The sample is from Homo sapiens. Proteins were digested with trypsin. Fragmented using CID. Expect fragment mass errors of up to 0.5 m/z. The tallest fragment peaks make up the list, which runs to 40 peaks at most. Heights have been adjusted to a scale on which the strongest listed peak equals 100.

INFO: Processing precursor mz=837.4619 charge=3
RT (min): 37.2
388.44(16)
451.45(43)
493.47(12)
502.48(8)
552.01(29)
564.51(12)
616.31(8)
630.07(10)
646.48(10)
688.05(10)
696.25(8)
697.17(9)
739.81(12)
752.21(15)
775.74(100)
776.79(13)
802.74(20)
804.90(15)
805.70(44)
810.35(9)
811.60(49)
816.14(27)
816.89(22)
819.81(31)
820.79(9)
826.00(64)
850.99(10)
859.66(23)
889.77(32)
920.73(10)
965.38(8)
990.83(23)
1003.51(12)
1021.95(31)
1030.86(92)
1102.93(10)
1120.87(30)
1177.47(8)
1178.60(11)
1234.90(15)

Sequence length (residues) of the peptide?
Residue count: 18.

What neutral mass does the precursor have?
2509.364 Da. Working: subtract the proton mass 1.00728 from the m/z, then multiply by 3.

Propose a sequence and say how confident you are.
[TMTpro]-TQADVTTVNGTQTNPNIK[TMTpro] - 99%

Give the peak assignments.
451.45 is y1 | 564.51 is y2 | 775.74 is y4 | 388.44 is y4^2 | 889.77 is y5 | 990.83 is y6 | 696.25 is y10^2 | 819.81 is b5 | 920.73 is b6 | 1120.87 is b8 | 1234.90 is b9 | 646.48 is b10^2 | 697.17 is b11^2 | 811.60 is b13^2 | 1030.86 is b17^2 | 630.07 is y9-H2O^2 | 752.21 is b12-H2O^2 | 859.66 is b14-H2O^2 | 965.38 is b16-H2O^2 | 802.74 is b13-H2O^2 or b5-NH3 | 1021.95 is b17-H2O^2 or b7 | 776.79 is y4 13C | 820.79 is b5 13C

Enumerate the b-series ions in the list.
b5, b6, b8, b9, b10, b11, b13 and b17.

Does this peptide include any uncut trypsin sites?
None.